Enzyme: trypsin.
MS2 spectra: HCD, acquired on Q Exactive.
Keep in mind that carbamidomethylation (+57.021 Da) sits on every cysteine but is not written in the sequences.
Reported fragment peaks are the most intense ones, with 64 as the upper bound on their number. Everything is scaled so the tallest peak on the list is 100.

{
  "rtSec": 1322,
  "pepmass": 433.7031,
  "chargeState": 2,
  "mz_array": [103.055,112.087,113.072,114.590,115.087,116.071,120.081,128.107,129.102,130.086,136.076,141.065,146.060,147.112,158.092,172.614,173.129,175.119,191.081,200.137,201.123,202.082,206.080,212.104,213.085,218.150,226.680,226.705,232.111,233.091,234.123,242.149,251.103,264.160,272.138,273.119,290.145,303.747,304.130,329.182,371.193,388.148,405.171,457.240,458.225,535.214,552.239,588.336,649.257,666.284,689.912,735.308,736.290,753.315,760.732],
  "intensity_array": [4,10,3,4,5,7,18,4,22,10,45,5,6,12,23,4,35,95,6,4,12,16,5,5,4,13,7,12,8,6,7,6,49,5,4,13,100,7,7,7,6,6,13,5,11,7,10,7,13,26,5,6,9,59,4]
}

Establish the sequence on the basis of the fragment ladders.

A precursor at m/z 433.7031 with charge 2+ means a neutral mass of 865.392 Da.

We read the y series from the C-terminus, starting from water plus a proton (19.018):
y1 175.119: +156.101 = R
y2 290.145: +115.026 = D
y3 405.171: +115.026 = D
y4 552.239: +147.068 = F
y5 666.284: +114.045 = N
y6 753.315: +87.031 = S
Final y -> MH+: 113.08 = L/I

ISNFDDR, calculated mass 865.393 Da, is the peptide that was matched. These steps cannot tell L from I.

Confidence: high
Interpreted peaks: 112.087 imm R-NH3, 120.081 imm F, 158.092 y1-NH3, 173.129 a2, 175.119 y1, 201.123 b2, 202.082 int(SN), 272.138 y2-H2O, 273.119 y2-NH3, 290.145 y2, 388.148 y3-NH3, 405.171 y3, 535.214 y4-NH3, 552.239 y4, 649.257 y5-NH3, 666.284 y5, 735.308 y6-H2O, 736.290 y6-NH3, 753.315 y6